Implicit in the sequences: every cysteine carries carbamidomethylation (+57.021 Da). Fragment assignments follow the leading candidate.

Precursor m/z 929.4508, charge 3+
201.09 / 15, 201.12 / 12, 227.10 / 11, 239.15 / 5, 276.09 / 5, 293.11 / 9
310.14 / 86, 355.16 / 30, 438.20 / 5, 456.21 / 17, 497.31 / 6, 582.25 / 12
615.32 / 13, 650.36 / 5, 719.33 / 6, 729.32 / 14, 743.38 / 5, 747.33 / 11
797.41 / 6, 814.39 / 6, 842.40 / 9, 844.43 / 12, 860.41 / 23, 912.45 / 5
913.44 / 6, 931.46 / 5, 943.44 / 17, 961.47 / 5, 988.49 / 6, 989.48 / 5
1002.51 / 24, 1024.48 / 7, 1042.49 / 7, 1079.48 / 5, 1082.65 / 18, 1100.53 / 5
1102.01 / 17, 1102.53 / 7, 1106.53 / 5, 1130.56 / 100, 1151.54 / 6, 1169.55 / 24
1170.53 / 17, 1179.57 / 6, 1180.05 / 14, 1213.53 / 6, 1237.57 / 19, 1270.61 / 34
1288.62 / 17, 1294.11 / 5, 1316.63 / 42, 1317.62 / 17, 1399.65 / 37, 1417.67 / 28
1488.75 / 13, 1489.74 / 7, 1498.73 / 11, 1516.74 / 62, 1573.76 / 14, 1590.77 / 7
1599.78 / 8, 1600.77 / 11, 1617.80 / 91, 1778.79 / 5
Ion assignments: {"b10+": 1130.56, "b14+": 1617.80, "y2+": 310.14, "b13+": 1516.74, "b11+": 1316.63, "b12-H2O+": 1399.65, "y11+": 1270.61, "PEQ internal": 355.16, "b12+": 1417.67, "y10+": 1169.55, "b9+": 1002.51, "y8+": 943.44, "TPEQ internal": 456.21, "b5+": 615.32, "a13+": 1488.75, "TV internal": 201.12, "b7+": 844.43, "b14-NH3+": 1600.77, "b13-H2O+": 1498.73, "PE internal": 227.10, "y2-NH3+": 293.11, "b14-H2O+": 1599.78, "b8-H2O+": 913.44, "y10-H2O+": 1151.54, "b6+": 743.38, "b2-NH3+": 239.15, "b20-NH3++": 1100.53, "b8+": 931.46}
Candidate peptides:
  VRFPDQTSAQWTVTPEQTGSFLYQ 0.99
Chemical formula: C126H184N32O40
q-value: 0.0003
Protein: TUG ubiquitin-like domain-containing protein (SMACR_04581, A0A8S9A758)
Species: Sordaria macrospora
Neutral mass: 2785.331 Da
Specificity: one end was not made by the enzyme

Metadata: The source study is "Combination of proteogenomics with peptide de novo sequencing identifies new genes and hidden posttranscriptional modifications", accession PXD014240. The sample analysed here came from Sordaria macrospora. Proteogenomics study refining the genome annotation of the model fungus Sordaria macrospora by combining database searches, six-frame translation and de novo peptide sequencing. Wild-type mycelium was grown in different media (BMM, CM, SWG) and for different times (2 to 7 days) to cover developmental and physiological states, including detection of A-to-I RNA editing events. Conditions of this sample: strain: R19027 (wild type); genotype: wild type; genome: PRJNA391581; material: mycelium; time: 7 days; medium: BMM liquid medium; method: trypsin digestion, pH 8. Digestion enzyme: trypsin.